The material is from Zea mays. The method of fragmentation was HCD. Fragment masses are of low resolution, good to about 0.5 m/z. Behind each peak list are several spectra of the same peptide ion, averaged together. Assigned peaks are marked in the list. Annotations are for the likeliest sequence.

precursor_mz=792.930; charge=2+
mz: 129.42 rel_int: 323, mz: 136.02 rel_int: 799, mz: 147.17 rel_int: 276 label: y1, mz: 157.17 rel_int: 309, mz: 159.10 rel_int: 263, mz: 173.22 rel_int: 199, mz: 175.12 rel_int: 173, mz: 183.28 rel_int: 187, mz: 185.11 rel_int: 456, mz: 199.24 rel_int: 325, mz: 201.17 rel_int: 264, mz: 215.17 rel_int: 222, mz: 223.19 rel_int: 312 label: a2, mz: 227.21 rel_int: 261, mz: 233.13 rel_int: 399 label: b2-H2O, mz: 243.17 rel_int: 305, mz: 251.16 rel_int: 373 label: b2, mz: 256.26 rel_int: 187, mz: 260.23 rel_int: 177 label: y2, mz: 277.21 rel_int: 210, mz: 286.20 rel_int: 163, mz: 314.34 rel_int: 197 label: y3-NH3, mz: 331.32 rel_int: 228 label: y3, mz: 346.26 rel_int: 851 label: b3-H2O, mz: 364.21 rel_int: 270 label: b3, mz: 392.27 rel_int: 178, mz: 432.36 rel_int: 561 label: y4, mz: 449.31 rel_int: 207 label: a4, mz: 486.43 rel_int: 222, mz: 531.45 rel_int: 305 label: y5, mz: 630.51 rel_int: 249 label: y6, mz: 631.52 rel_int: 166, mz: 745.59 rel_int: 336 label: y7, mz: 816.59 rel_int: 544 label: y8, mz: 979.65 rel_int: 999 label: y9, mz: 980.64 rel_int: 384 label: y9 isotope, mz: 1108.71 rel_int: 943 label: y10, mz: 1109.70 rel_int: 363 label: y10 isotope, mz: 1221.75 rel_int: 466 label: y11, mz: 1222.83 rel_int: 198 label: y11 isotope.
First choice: YSLLEYADVVTALK
Chance of being right: 0.99
Alternative assignments: none close
Modifications: none
Matched intensity: 62%
Bond coverage: 12 of 13
Order not shown by the fragments: Y1-S2